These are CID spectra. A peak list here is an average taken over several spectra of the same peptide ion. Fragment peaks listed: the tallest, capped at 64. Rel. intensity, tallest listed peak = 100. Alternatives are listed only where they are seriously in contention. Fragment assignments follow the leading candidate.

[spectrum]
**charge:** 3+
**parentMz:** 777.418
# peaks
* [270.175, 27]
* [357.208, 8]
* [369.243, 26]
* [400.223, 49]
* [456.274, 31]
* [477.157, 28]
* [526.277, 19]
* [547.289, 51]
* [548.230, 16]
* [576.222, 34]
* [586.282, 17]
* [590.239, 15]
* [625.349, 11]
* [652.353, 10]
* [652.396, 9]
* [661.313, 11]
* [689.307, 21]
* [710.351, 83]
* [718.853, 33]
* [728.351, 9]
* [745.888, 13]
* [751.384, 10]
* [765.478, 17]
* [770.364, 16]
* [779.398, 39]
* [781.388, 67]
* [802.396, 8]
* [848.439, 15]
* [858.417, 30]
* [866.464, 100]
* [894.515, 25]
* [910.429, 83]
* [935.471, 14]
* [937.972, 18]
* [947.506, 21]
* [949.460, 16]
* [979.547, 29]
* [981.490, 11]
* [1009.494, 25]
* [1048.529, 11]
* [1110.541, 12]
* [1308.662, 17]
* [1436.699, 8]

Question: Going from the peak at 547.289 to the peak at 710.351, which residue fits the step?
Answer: The gap amounts to 163.062; the matching residue is tyrosine (Y) at residue mass 163.063.

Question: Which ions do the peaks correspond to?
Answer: 400.22 -> y4, 547.29 -> y5, 710.35 -> y6, 781.39 -> y7, 910.43 -> y8, 1009.49 -> y9, 1110.54 -> y10, 1436.70 -> y14, 718.85 -> y14^2, 937.97 -> y18^2, 981.49 -> y19^2, 270.18 -> b3, 369.24 -> b4, 456.27 -> b5, 652.40 -> b7, 765.48 -> b8, 894.52 -> b9, 661.31 -> y13-H2O^2

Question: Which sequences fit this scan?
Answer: GVLVSPVLEPGATTVEAYFPAGR
Chance of being right: 0.99
Other possibilities: nothing close

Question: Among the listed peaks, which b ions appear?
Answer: b3, b4, b5, b7, b8 and b9.

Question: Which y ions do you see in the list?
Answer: y4, y5, y6, y7, y8, y9, y10, y14, y18 and y19.

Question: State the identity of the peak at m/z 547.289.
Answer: The ion y5 gives the peak at m/z 547.289; it corresponds to the last 5 residues (FPAGR), charge 1+.